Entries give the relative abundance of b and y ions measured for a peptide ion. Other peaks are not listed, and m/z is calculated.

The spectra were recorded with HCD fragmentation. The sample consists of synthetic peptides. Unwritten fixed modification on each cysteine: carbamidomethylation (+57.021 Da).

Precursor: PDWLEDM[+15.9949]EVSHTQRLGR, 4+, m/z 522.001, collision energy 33
  175.119 : 7 = y(1)
  213.087 : 34 = b(2)
  232.140 : 1 = y(2)
  289.835 : 2 = y(7)+++
  315.196 : 1 = y(5)++
  318.846 : 4 = y(8)+++
  345.224 : 1 = y(3)
  351.869 : 2 = y(9)+++
  365.720 : 8 = y(6)++
  399.166 : 27 = b(3)
  434.249 : 20 = y(7)++
  443.895 : 2 = y(11)+++
  477.765 : 100 = y(8)++
  512.250 : 14 = b(4)
  527.299 : 66 = y(9)++
  562.946 : 2 = y(14)+++
  591.821 : 48 = y(10)++
  641.293 : 6 = b(5)
  663.315 : 2 = y(16)+++
  665.338 : 12 = y(11)++
  722.852 : 14 = y(12)++
  730.432 : 2 = y(6)
  756.320 : 15 = b(6)
  787.373 : 28 = y(13)++
  843.915 : 19 = y(14)++
  903.355 : 2 = b(7)
  1032.398 : 2 = b(8)

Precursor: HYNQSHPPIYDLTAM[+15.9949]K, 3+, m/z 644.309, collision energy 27
  147.113 : 6 = y(1)
  294.148 : 7 = y(2)
  301.130 : 12 = b(2)
  365.185 : 2 = y(3)
  384.165 : 18 = b(6)++
  432.691 : 4 = b(7)++
  466.233 : 1 = y(4)
  534.276 : 7 = y(9)++
  537.759 : 5 = b(9)++
  543.231 : 4 = b(4)
  579.317 : 6 = y(5)
  582.802 : 100 = y(10)++
  619.291 : 4 = b(10)++
  630.263 : 11 = b(5)
  651.332 : 1 = y(11)++
  676.805 : 18 = b(11)++
  733.347 : 7 = b(12)++
  767.322 : 41 = b(6)
  783.870 : 14 = b(13)++
  815.898 : 14 = y(14)++
  819.389 : 9 = b(14)++
  857.407 : 4 = y(7)
  892.907 : 3 = b(15)++
  897.430 : 19 = y(15)++
  1067.544 : 12 = y(9)
  1164.597 : 12 = y(10)

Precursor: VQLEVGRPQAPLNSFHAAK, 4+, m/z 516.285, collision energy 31
  147.113 : 8 = y(1)
  218.150 : 6 = y(2)
  228.134 : 73 = b(2)
  289.187 : 10 = y(3)
  330.677 : 3 = y(6)++
  341.218 : 7 = b(3)
  387.698 : 3 = y(7)++
  426.246 : 18 = y(4)
  444.240 : 2 = y(8)++
  470.261 : 3 = b(4)
  492.767 : 29 = y(9)++
  498.604 : 6 = y(14)+++
  528.285 : 3 = y(10)++
  531.627 : 8 = y(15)+++
  539.804 : 6 = b(10)++
  573.314 : 8 = y(5)
  574.641 : 3 = y(16)+++
  612.336 : 6 = y(17)+++
  640.841 : 4 = y(12)++
  660.346 : 20 = y(6)
  747.402 : 45 = y(14)++
  774.389 : 40 = y(7)
  796.936 : 100 = y(15)++
  861.458 : 50 = y(16)++
  887.473 : 12 = y(8)
  984.526 : 24 = y(9)
  1055.563 : 2 = y(10)

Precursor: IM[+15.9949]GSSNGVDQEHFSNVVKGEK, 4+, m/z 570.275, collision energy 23
  147.113 : 11 = y(1)
  261.127 : 47 = b(2)
  280.674 : 2 = y(5)++
  318.148 : 7 = b(3)
  333.177 : 7 = y(3)
  405.180 : 5 = b(4)
  425.223 : 2 = y(11)+++
  461.272 : 11 = y(4)
  467.909 : 7 = y(12)+++
  492.212 : 4 = b(5)
  504.280 : 5 = y(9)++
  506.251 : 20 = y(13)+++
  539.274 : 9 = y(14)+++
  558.281 : 22 = y(15)+++
  560.340 : 15 = y(5)
  572.809 : 16 = y(10)++
  596.295 : 10 = y(16)+++
  606.255 : 4 = b(6)
  625.306 : 21 = y(17)+++
  637.330 : 11 = y(11)++
  654.317 : 12 = y(18)+++
  663.277 : 33 = b(7)
  668.314 : 13 = b(19)+++
  673.324 : 84 = y(19)+++
  701.360 : 22 = y(12)++
  722.336 : 37 = y(20)+++
  758.873 : 100 = y(13)++
  808.407 : 10 = y(14)++
  810.341 : 5 = b(15)++
  836.918 : 27 = y(15)++
  859.876 : 3 = b(16)++
  877.372 : 2 = b(9)
  893.940 : 12 = y(16)++
  937.456 : 8 = y(17)++

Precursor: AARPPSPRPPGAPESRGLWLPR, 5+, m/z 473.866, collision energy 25
  143.081 : 4 = b(2)
  150.095 : 1 = b(3)++
  175.119 : 1 = y(1)
  198.621 : 2 = b(4)++
  247.148 : 5 = b(5)++
  272.172 : 9 = y(2)
  286.171 : 1 = y(4)++
  290.664 : 13 = b(6)++
  299.183 : 7 = b(3)
  362.205 : 2 = b(11)+++
  385.256 : 2 = y(3)
  396.235 : 7 = b(4)
  404.228 : 80 = y(10)+++
  417.241 : 1 = b(8)++
  427.907 : 1 = y(11)+++
  465.767 : 1 = b(9)++
  492.791 : 21 = y(8)++
  493.288 : 11 = b(5)
  542.804 : 57 = b(11)++
  557.312 : 24 = y(9)++
  561.301 : 1 = b(17)+++
  563.650 : 3 = y(15)+++
  571.335 : 1 = y(4)
  578.323 : 64 = b(12)++
  580.320 : 3 = b(6)
  596.001 : 100 = y(16)+++
  598.996 : 4 = b(18)+++
  605.838 : 60 = y(10)++
  625.011 : 9 = y(17)+++
  641.357 : 2 = y(11)++
  657.362 : 6 = y(18)+++
  661.022 : 7 = b(19)+++
  669.867 : 2 = y(12)++
  689.713 : 2 = y(19)+++
  741.441 : 1 = y(6)
  766.920 : 4 = y(14)++

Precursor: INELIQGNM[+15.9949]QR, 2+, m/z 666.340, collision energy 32
  175.119 : 7 = y(1)
  228.134 : 43 = b(2)
  303.178 : 4 = y(2)
  357.177 : 100 = b(3)
  375.172 : 3 = y(6)++
  431.714 : 2 = y(7)++
  450.213 : 4 = y(3)
  470.261 : 32 = b(4)
  488.256 : 1 = y(8)++
  564.256 : 6 = y(4)
  583.345 : 2 = b(5)
  609.798 : 1 = y(10)++
  621.277 : 50 = y(5)
  711.404 : 1 = b(6)
  749.336 : 67 = y(6)
  862.420 : 47 = y(7)
  975.504 : 19 = y(8)
  1104.547 : 13 = y(9)
  1218.590 : 4 = y(10)

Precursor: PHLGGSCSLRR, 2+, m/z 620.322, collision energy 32
  175.119 : 49 = y(1)
  235.119 : 100 = b(2)
  331.220 : 3 = y(2)
  348.203 : 12 = b(3)
  405.224 : 2 = b(4)
  444.304 : 1 = y(3)
  446.725 : 7 = y(8)++
  503.267 : 14 = y(9)++
  533.267 : 2 = b(10)++
  549.278 : 3 = b(6)
  571.796 : 48 = y(10)++
  835.420 : 3 = y(7)
  892.442 : 21 = y(8)
  909.425 : 2 = b(9)
  1005.526 : 17 = y(9)
  1065.526 : 20 = b(10)

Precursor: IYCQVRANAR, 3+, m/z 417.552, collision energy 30
  175.119 : 8 = y(1)
  246.156 : 1 = y(2)
  277.155 : 1 = b(2)
  294.172 : 1 = y(5)++
  343.706 : 2 = y(6)++
  360.199 : 1 = y(3)
  407.736 : 5 = y(7)++
  431.236 : 3 = y(4)
  487.751 : 65 = y(8)++
  569.283 : 100 = y(9)++

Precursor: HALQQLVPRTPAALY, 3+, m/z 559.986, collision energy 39
  182.081 : 85 = y(1)
  209.103 : 100 = b(2)
  225.627 : 6 = b(4)++
  289.656 : 6 = b(5)++
  295.165 : 13 = y(2)
  322.187 : 26 = b(3)
  346.198 : 2 = b(6)++
  450.246 : 26 = b(4)
  522.309 : 6 = b(9)++
  534.292 : 2 = y(5)
  550.827 : 3 = y(10)++
  572.833 : 8 = b(10)++
  578.305 : 34 = b(5)
  621.359 : 3 = b(11)++
  656.878 : 28 = b(12)++
  691.389 : 19 = b(6)
  692.396 : 22 = b(13)++
  748.938 : 1 = b(14)++
  790.457 : 12 = b(7)
  887.510 : 1 = b(8)
  888.494 : 30 = y(8)
  987.562 : 3 = y(9)
  1043.611 : 1 = b(9)
  1100.646 : 1 = y(10)
  1144.659 : 1 = b(10)
  1312.748 : 1 = b(12)
  1356.763 : 2 = y(12)
  1383.786 : 3 = b(13)